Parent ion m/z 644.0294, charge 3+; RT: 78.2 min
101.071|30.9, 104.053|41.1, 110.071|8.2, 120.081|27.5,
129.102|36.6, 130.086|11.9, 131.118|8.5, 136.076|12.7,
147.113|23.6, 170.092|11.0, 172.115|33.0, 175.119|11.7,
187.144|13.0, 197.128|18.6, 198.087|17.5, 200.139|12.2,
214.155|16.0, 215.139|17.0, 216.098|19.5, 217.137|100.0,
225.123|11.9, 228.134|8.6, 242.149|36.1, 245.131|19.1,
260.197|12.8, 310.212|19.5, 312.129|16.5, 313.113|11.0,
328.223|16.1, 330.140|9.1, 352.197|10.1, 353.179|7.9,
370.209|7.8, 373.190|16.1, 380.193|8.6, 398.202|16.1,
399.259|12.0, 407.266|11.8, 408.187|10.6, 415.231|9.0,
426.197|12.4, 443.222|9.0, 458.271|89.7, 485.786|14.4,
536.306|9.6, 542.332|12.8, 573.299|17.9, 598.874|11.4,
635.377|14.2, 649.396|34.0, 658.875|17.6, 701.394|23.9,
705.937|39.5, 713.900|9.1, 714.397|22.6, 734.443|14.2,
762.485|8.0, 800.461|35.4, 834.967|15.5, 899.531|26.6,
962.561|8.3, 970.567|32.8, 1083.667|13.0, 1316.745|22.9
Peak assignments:
- y1+, 147.113
- y2+, 260.197
- y3+, 407.266
- y4+, 536.306
- y5+, 635.377
- y6+, 734.443
- y8+, 962.561
- y11+, 1316.745
- y11++, 658.875
- b2+, 245.131
- b3+, 373.190
- y1-H2O+, 129.102
- y1-NH3+, 130.086
- y12-H2O++, 713.900
- y12-NH3++, 714.397
- y14-NH3++, 834.967
- a2+, 217.137
- int QIQ, 370.209
- imm. Q, 101.071
- imm. M, 104.053
- imm. F, 120.081
Best candidate: MLQIQPEKDIVVEFIK
Probability: 99%
Other contenders: -
Calculated mass: 1929.0645 Da
Mass error: +1.0 ppm
Explained intensity: 38%
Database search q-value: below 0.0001
From protein: Pre-mRNA-splicing factor 38 (Prp38, Q7JVL3)
Residues: 77-92
Species: Drosophila melanogaster
Residues the ladder does not order: M1-L2, I4-Q5, P6-K8, D9-I10

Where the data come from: The origin of the sample is Drosophila melanogaster. The proteins were cleaved with trypsin. Which instrument and fragmentation? Q Exactive and HCD.